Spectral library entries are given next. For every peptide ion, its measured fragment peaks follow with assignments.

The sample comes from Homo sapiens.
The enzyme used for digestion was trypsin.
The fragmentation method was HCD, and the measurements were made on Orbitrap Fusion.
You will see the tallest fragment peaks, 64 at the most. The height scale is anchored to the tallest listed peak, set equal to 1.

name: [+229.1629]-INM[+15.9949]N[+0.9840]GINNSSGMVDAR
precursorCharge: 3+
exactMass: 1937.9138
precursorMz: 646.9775
Peak m/z,RA,ion
120.0801,0.078,
136.0754,0.166,
143.1176,0.085,
145.0607,0.067,internal SG
158.0920,0.152,y(1)-NH3
159.0907,0.092,
173.1494,0.061,
175.1187,0.476,y(1)
176.1600,0.062,
212.0665,0.069,
226.2698,0.129,
229.1286,0.076,y(2)-NH3
230.1696,1.000,tag ion
240.1323,0.079,
246.1555,0.836,y(2)
248.1813,0.171,
259.1408,0.069,
288.2033,0.074,
315.2596,0.107,a(1)
343.2537,0.206,b(1)
345.1983,0.059,
360.1872,0.071,
361.1807,0.102,y(3)
376.2758,0.300,
390.2361,0.060,
431.2241,0.084,
447.3145,0.057,
457.2971,0.287,b(2)
460.2481,0.103,y(4)
473.3285,0.391,
507.3242,0.094,
540.3322,0.096,b(3)-CH4SO
591.2935,0.066,y(5)
602.3683,0.080,
604.3280,0.149,b(3)
615.3561,0.080,
615.8680,0.069,
618.3440,0.084,
628.3758,0.057,
629.3721,0.069,
633.3085,0.059,
649.3266,0.061,
650.3325,0.073,
655.3614,0.129,b(4)-CH4SO
684.3878,0.065,
712.3802,0.280,b(5)-CH4SO
719.3493,0.107,b(4)
735.3408,0.258,y(7)
748.3966,0.056,
776.3776,0.389,b(5)
797.4711,0.063,
798.4688,0.064,
822.3763,0.159,y(8)
861.4820,0.080,
889.4730,0.102,b(6)
891.0150,0.079,
891.5148,0.100,
936.4070,0.105,y(9)
1033.4410,0.092,y(10)-NH3
1050.4458,0.090,y(10)
1133.6405,0.066,
1134.5873,0.084,
1135.6036,0.086,
1136.5884,0.097,
ID confidence: 99%

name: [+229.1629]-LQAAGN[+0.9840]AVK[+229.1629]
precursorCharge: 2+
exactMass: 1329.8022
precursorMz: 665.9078
Peak m/z,RA,ion
136.0750,0.406,
155.0814,0.116,
157.0965,0.085,
175.1194,0.101,
176.1591,0.058,
183.1488,0.153,
188.1588,0.098,
193.0963,0.074,
195.0765,0.099,
212.1028,0.109,
221.0913,0.460,
226.2701,0.517,
229.1673,0.075,
230.1697,0.833,tag ion
233.0916,0.094,
271.1382,0.067,internal QAA
273.0868,0.054,
290.1135,0.054,
315.2580,0.214,a(1)
320.1563,0.072,
333.9906,0.052,
337.2219,0.109,
343.2533,0.316,b(1)
365.2166,0.142,
376.2758,0.324,y(1)
389.1813,0.104,
401.7547,0.074,
434.2344,0.186,
449.2579,0.075,
454.2516,0.121,
464.2815,0.078,
471.3109,0.281,b(2)
475.3442,0.133,y(2)
483.2860,0.090,
489.2543,0.079,
512.8062,0.127,
517.7930,0.088,
526.7981,0.141,
533.2976,0.226,
542.3487,0.203,b(3)
546.3804,0.791,y(3)
562.3328,0.078,
613.3881,0.131,b(4)
646.3892,0.064,
661.4024,0.130,y(4)
670.4023,0.121,b(5)
688.4153,0.067,
718.4287,0.180,y(5)
743.4363,0.335,
781.4523,0.052,
785.4304,0.460,b(6)
789.4672,0.110,y(6)
800.4596,0.367,
856.4699,0.156,b(7)
860.5020,0.156,y(7)
880.4933,0.059,
897.5131,1.000,
955.5352,0.085,b(8)
971.5274,0.064,y(8)-NH3
1011.5643,0.138,
1101.6653,0.061,
1172.6737,0.169,
1173.6737,0.250,
1176.6639,0.195,
ID confidence: 99%

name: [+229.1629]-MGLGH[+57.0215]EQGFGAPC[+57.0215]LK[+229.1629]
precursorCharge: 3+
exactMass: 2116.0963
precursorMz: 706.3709
Peak m/z,RA,ion
120.0803,0.185,immonium F
133.0426,0.039,immonium C(cam)
136.0753,0.106,
167.0923,1.000,
173.1488,0.044,
175.1561,0.032,
184.0957,0.046,
224.1139,0.039,
226.2575,0.051,
229.1186,0.034,
230.0947,0.059,internal PC[+57.0215]-CO
230.1694,0.450,tag ion
248.1795,0.110,
258.0892,0.078,internal PC[+57.0215]
340.1486,0.043,
361.2124,0.035,b(1)
373.7234,0.087,y(4)++
376.2746,0.382,y(1)
377.7141,0.570,
391.7113,0.799,b(5)++
393.2329,0.054,
418.2300,0.078,b(2)
442.2353,0.163,
456.2328,0.354,b(6)++
464.7468,0.113,
489.3584,0.217,y(2)
503.3166,0.063,a(3)
505.3188,0.054,
506.2617,0.051,
520.2618,0.251,b(7)++
531.3137,0.128,b(3)
548.7722,0.359,b(8)++
560.3420,0.036,a(4)
577.3593,0.060,
587.3347,0.033,
588.3354,0.711,b(4)
599.3029,0.065,
608.3087,0.180,
622.3036,0.078,b(9)++
641.8138,0.041,b(10)-H2O++
642.3068,0.040,b(10)-NH3++
649.3891,0.206,y(3)
650.8174,0.155,b(10)++
665.3457,0.049,
678.3967,0.042,
686.3446,0.040,
736.3818,0.062,
746.4407,0.638,y(4)
750.3826,0.038,
754.4253,0.078,a(5)
778.8856,0.106,
782.4150,0.046,b(5)
805.4714,0.088,
806.4635,0.037,
817.4831,0.083,y(5)
846.4198,0.060,
846.9087,0.048,
860.4257,0.038,
874.5000,0.132,y(6)
876.5078,0.057,
911.4585,0.092,b(6)
1021.5728,0.052,y(7)
1078.5955,0.093,y(8)
1300.6459,0.041,
ID confidence: 90%

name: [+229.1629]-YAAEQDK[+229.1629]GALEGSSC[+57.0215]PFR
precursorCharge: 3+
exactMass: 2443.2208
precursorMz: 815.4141
Peak m/z,RA,ion
133.0424,0.073,immonium C(cam)
158.0912,0.077,y(1)-NH3
173.1488,0.058,
175.1184,0.255,y(1)
175.1546,0.072,
186.1515,0.051,
188.1584,0.077,
217.1318,0.089,internal PF-CO
226.2621,0.107,
230.1697,1.000,tag ion
245.1268,0.057,internal PF
248.1801,0.104,
305.1583,0.061,y(2)-NH3
365.2381,0.151,a(1)
376.2752,0.176,
393.2328,0.228,b(1)
402.2120,0.228,y(3)-NH3
419.2359,0.094,y(3)
464.2688,0.214,b(2)
490.3168,0.103,
535.3066,0.117,b(3)
589.3792,0.089,
632.8442,0.064,b(7)++
661.3565,0.078,b(8)++
664.3574,0.130,b(4)
682.8736,0.082,
689.3936,0.075,
696.8804,0.164,b(9)++
753.4129,0.066,b(10)++
769.4015,0.413,y(12)++
783.4354,0.052,
784.4341,0.062,
798.4355,0.068,
803.9323,0.053,
810.3516,0.229,y(7)
817.9428,0.124,b(11)++
818.4290,0.078,
826.9113,0.054,y(13)++
889.9643,0.049,b(13)++
890.9428,0.095,y(14)++
907.4310,0.273,b(6)
924.4668,0.053,b(14)-H2O++
939.3918,0.095,y(8)
955.4590,0.050,y(15)++
990.9881,0.057,y(16)++
991.4671,0.069,
999.4959,0.067,
1026.4995,0.146,y(17)++
1052.4935,0.111,y(9)
1053.4734,0.049,
1108.0574,0.111,
1108.5353,0.118,
1123.5215,0.049,y(10)
1124.5162,0.052,y(10) isotope
1135.5348,0.107,
1143.5403,0.083,
1144.0568,0.374,
1180.5393,0.126,y(11)
1181.5242,0.094,
1380.6685,0.111,
1383.6638,0.069,
2129.9377,0.078,
2132.9543,0.059,
2135.9480,0.066,
ID confidence: 99%

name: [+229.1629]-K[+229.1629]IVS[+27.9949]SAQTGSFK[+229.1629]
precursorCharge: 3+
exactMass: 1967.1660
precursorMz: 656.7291
Peak m/z,RA,ion
136.0755,0.172,
175.1560,0.066,
185.0919,0.101,
213.0870,0.095,
226.2697,0.259,
230.1699,1.000,tag ion
235.1439,0.056,
248.1794,0.063,
270.1080,0.090,
280.2209,0.089,
294.2184,0.060,b(1)++
336.7621,0.097,
345.1959,0.055,
350.7591,0.146,b(2)++
376.2761,0.384,y(1)
386.2985,0.109,
387.7320,0.123,
392.2701,0.339,
400.2928,0.120,b(3)++
409.3005,0.073,
421.8144,0.058,
457.3083,0.095,
457.8062,0.994,b(4)++
501.3197,0.098,b(5)++
502.8007,0.118,
516.7982,0.450,
523.3429,0.120,y(2)
539.3388,0.417,
562.3752,0.301,
563.3696,0.064,
569.3300,0.057,
569.8278,0.867,
576.2665,0.085,
583.8264,0.275,
587.4271,0.095,b(1)
600.8723,0.087,b(7)++
610.3737,0.095,y(3)
634.6943,0.060,
638.4106,0.172,
639.4027,0.073,
641.3790,0.171,
651.3701,0.163,
665.3571,0.252,
667.3998,0.189,y(4)
675.3334,0.064,
677.4059,0.246,
709.3726,0.060,
757.4735,0.101,
768.4500,0.172,y(5)
774.4541,0.286,
799.5826,0.065,b(3)
801.4710,0.152,
802.4600,0.070,
810.3978,0.382,
860.9251,0.098,
874.9210,0.169,
896.5010,0.089,y(6)
905.5108,0.243,
906.0137,0.297,
981.5294,0.069,
1054.5778,0.215,y(8)
1138.6469,0.108,
1169.5974,0.090,y(9)
1330.7056,0.056,
ID confidence: 90%